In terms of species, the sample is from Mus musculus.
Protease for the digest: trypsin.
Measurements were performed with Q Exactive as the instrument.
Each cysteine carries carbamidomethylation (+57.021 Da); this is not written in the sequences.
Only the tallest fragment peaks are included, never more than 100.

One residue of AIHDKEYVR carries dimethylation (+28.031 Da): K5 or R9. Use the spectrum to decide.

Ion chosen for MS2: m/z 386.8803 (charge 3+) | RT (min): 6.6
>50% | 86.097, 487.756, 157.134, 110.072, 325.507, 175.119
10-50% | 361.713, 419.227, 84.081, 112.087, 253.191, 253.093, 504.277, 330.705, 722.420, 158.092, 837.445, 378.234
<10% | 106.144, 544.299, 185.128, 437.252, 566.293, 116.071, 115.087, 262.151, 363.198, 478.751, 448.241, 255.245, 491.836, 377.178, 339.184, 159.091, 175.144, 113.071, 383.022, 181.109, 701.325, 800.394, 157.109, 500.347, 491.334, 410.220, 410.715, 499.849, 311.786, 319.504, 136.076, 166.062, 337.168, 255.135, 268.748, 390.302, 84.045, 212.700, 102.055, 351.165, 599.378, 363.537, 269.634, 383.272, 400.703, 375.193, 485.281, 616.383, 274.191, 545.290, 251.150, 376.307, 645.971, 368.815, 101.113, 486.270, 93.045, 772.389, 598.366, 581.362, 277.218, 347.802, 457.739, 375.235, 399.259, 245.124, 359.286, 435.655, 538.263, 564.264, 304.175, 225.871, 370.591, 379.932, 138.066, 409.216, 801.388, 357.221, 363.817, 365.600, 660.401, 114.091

So it is K5: AIHDK(me2)EYVR. y1 at 175.119, y3 at 437.252 and y4 at 566.293: consistent with K5, not with R9.

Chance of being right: 0.90
Labelled peaks: 84.045 is immonium E-H2O, 86.097 is immonium L/I, 102.055 is immonium E, 110.072 is immonium H, 112.087 is immonium R-NH3, 136.076 is immonium Y, 157.109 is y1-H2O, 157.134 is a2, 158.092 is y1-NH3, 175.119 is y1, 185.128 is b2, 251.150 is IH internal, 253.093 is HD internal, 304.175 is b3-H2O, 325.507 is y7+++, 361.713 is y5++, 409.216 is HDK(me2) internal, 410.220 is y6-H2O++, 410.715 is y6-NH3++, 419.227 is y6++, 437.252 is y3, 478.751 is y7-H2O++, 487.756 is y7++, 538.263 is HDK(me2)E internal, 544.299 is y8++, 564.264 is DK(me2)EY internal, 566.293 is y4, 722.420 is y5, 837.445 is y6